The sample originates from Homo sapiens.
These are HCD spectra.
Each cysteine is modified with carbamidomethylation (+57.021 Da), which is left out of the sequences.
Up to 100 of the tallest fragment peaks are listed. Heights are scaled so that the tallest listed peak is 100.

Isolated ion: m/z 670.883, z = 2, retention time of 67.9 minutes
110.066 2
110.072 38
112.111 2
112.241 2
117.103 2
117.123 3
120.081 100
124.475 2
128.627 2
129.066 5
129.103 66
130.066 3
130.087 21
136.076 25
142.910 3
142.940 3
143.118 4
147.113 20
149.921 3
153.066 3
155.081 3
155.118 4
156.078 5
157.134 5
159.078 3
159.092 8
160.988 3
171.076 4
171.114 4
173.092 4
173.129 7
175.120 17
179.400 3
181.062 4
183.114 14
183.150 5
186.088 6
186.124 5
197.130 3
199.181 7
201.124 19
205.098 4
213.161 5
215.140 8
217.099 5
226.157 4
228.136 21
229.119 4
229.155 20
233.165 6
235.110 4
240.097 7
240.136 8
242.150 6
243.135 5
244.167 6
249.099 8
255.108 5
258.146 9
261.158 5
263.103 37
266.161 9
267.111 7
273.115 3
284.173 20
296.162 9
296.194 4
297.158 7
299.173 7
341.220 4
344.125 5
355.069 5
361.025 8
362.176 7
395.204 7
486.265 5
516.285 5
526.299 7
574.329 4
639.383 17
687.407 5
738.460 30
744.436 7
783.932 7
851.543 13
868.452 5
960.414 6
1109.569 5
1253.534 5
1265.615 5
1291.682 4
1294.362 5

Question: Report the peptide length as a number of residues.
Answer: Residue count: 11.

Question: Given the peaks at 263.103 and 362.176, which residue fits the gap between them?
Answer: Observed 99.073, residue mass 99.068, matched to valine (V).

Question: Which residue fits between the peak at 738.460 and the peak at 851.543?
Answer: For a gap of 113.083, the match is leucine or isoleucine (L/I), with residue mass 113.084.

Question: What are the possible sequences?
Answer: FDVQIVIIEHK, very strong, 99%

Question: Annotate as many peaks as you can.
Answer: 110.072 = Imm-H; 120.081 = Imm-F; 129.103 = y1-H2O; 130.087 = y1-NH3; 147.113 = y1; 235.110 = a2; 263.103 = b2; 266.161 = y2-H2O; 284.173 = y2; 341.220 = VQI internal; 362.176 = b3; 395.204 = y3-H2O; 526.299 = y4; 639.383 = y5; 738.460 = y6; 851.543 = y7

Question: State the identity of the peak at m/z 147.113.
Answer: m/z 147.113 is assigned as y1, that is, the last residue (K), charge 1+.

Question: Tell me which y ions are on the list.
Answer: y1, y2, y4, y5, y6 and y7.

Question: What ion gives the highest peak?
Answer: That peak, m/z 120.081, is Imm-F: the immonium ion of phenylalanine.

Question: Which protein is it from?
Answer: Eukaryotic peptide chain release factor GTP-binding subunit ERF3B (GSPT2, Q8IYD1), residues 522 to 532.